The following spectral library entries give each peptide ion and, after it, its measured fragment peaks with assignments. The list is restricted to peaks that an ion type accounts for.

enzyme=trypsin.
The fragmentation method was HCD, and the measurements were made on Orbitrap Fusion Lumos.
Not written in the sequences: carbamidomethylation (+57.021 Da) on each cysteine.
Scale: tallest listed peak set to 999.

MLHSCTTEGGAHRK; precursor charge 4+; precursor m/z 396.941
110.072(608) Imm-H
129.102(396) y1-H2O
130.087(99) y1-NH3
147.113(239) y1
185.092(319) internal TT-H2O
203.102(324) internal TT
217.137(268) a2
220.639(152) y3^2
223.157(188) internal LH-CO
225.099(123) internal HS
251.150(446) internal LH
284.670(165) y5^2
313.182(746) y6^2
368.697(758) y7-H2O^2
377.702(383) y7^2
382.194(174) b3
428.226(425) y8^2
440.273(364) y3
447.544(309) y12^3
478.754(352) y9^2
511.315(284) y4
568.336(186) y5
602.291(323) y11^2
625.355(999) y6
754.395(333) y7
Probability: 0.99

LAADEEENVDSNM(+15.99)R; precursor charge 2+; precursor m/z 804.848
157.134(275) a2
175.119(209) y1
185.128(659) b2
371.199(256) b4
523.228(595) y4
638.259(999) y5
737.320(488) y6
796.344(314) precursor-NH3^2
851.375(556) y7
971.446(289) b9
980.417(556) y8
1091.430(433) y9-H2O
1109.466(752) y9
1238.488(597) y10
1353.535(547) y11
1424.555(518) y12
Probability: 0.99

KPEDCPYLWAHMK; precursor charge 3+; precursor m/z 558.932
129.102(367) y1-H2O
147.112(385) y1
159.092(184) Imm-W
278.153(167) y2
393.210(219) y6^2
415.214(181) y3
486.250(293) y4
630.257(901) b5
672.330(999) y5
785.418(628) y6
890.375(662) b7
948.477(159) y7
Probability: 0.99

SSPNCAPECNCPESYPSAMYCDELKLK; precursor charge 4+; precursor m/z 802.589
133.044(66) Imm-C(cam)
136.076(113) Imm-Y
199.109(51) internal PE-CO
212.104(107) internal PN
227.104(101) internal PE
275.082(71) internal NC
314.136(71) internal PES
372.135(74) internal PNC
387.133(59) internal PEC
443.173(193) internal PNCA
477.200(85) internal PESY
501.177(98) internal PECN
518.206(143) a5
546.201(77) b5
589.245(51) a6
599.228(125) b6-H2O
600.207(55) b6-NH3
617.238(180) b6
644.303(165) y16^3
661.208(141) internal PECNC
669.268(59) internal PNCAPE
697.647(58) y17^3
727.859(465) y12^2
745.448(42) y6
809.391(130) y13^2
852.900(134) y14^2
864.377(193) y21^3
905.483(120) y7
917.431(90) y15^2
956.961(71) y16-H2O^2
965.956(999) y16^2
1045.969(97) y17^2
1068.546(171) y8
1199.593(121) y9
1270.612(43) y10
1357.651(79) y11
1454.709(428) y12
Probability: 0.99

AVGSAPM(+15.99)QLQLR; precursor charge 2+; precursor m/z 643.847
143.118(252) a2
171.112(141) b2
175.120(67) y1
228.134(102) b3
288.203(65) y2
297.157(79) b4-H2O
315.167(57) b4
358.210(55) a5
368.191(183) b5-H2O
386.204(101) b5
416.261(61) y3
451.251(780) y7^2
486.769(111) y8^2
558.799(53) y10^2
657.408(76) y5
837.498(361) y7-CH4SO
901.495(999) y7
972.543(177) y8
1059.546(74) y9
1116.589(326) y10
Probability: 0.99